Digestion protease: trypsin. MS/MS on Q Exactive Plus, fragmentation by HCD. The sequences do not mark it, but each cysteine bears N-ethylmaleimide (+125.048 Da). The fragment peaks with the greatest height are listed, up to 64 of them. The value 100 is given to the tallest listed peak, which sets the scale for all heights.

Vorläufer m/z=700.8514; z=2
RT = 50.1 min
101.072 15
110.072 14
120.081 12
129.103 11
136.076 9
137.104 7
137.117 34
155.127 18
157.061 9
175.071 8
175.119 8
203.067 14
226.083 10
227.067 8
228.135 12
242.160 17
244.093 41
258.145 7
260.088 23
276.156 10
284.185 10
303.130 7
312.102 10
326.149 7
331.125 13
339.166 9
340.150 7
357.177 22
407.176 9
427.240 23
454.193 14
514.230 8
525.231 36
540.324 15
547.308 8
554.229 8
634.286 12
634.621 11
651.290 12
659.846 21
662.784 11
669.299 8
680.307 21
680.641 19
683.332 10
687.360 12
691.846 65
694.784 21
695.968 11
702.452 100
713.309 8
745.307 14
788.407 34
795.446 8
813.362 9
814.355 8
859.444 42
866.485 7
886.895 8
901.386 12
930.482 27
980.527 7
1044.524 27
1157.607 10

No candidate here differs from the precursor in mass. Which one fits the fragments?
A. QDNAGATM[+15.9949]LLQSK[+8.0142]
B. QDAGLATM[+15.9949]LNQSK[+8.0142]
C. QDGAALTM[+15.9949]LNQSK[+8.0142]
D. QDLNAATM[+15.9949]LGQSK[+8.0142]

Option: D; peptide: QDLNAATM[+15.9949]LGQSK[+8.0142]. Matching the b and y ions to the spectrum gives 4 for A, 4 for B, 4 for C and 12 for D.

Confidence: 99%
Peaks accounted for: [(155.127, "y1"), (242.160, "y2"), (427.240, "y4"), (540.324, "y5"), (687.360, "y6"), (788.407, "y7"), (859.444, "y8"), (930.482, "y9"), (1044.524, "y10"), (1157.607, "y11"), (244.093, "b2"), (357.177, "b3"), (137.117, "y1-H2O"), (795.446, "y8-CH4SO"), (866.485, "y9-CH4SO"), (980.527, "y10-CH4SO"), (226.083, "b2-H2O"), (227.067, "b2-NH3"), (339.166, "b3-H2O"), (340.150, "b3-NH3"), (454.193, "b4-NH3"), (525.231, "b5-NH3"), (101.072, "a1"), (691.846, "parent-H2O++"), (228.135, "internal LN")]